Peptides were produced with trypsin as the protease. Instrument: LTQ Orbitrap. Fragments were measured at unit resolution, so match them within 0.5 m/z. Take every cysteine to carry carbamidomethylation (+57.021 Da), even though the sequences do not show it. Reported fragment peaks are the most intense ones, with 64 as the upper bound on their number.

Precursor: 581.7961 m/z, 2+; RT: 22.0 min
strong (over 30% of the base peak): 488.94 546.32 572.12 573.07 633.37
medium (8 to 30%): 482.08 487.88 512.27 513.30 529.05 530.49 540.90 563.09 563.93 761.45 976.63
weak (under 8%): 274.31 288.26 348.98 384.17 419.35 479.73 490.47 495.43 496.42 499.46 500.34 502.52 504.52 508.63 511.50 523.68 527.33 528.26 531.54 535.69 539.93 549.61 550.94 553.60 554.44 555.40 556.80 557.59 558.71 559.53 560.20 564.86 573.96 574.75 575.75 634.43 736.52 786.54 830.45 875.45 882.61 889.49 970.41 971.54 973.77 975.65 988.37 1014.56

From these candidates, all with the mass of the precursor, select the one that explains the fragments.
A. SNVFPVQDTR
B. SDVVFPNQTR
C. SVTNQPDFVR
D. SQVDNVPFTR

SVTNQPDFVR (C).

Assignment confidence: almost certain
Peaks accounted for:
y2: 274.31
b3: 288.26
b4-H2O: 384.17
y8++: 488.94
b5-H2O: 512.27
b5-NH3: 513.30
b5: 530.49
b5 13C: 531.54
parent-H2O++: 573.07
y5: 633.37
y5 13C: 634.43
y6: 761.45
y7: 875.45
b8: 889.49
y8: 976.63